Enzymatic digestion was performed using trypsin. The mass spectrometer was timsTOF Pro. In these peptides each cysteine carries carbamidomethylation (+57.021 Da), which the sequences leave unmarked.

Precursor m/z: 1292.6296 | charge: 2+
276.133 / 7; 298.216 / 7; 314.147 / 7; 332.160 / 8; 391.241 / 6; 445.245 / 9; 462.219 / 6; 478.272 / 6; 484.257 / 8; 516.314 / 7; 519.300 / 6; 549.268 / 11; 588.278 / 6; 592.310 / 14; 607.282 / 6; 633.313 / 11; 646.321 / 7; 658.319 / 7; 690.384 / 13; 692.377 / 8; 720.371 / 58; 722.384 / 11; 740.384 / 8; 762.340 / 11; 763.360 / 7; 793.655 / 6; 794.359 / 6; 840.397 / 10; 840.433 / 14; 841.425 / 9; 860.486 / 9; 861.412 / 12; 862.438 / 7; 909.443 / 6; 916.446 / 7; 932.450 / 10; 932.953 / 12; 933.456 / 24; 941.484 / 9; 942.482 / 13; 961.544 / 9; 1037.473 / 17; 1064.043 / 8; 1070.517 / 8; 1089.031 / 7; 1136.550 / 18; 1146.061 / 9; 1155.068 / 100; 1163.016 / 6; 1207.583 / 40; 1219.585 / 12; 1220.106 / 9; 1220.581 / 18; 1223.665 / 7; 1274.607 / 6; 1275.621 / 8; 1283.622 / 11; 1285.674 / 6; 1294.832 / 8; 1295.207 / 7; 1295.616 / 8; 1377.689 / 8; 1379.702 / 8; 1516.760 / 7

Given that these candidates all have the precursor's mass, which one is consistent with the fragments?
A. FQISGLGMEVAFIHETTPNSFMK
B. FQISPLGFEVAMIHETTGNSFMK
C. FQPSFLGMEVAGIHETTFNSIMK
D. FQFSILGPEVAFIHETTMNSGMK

The answer is C, FQPSFLGMEVAGIHETTFNSIMK.

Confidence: 0.99
Peak assignments: 276.13 b2, 314.15 internal PSF-H2O, 332.16 internal PSF, 391.24 y3, 445.25 internal PSFL, 478.27 y4, 592.31 y5, 607.28 b5, 692.38 a6, 720.37 b6, 840.43 y7, 932.95 y17(2+), 933.46 y17(2+) M+1, 941.48 y8, 1037.47 b9, 1070.52 y9, 1136.55 b10, 1146.06 y21-H2O(2+), 1155.07 y21(2+), 1207.58 b11, 1219.59 b22(2+), 1283.62 parent-H2O(2+), 1377.69 b13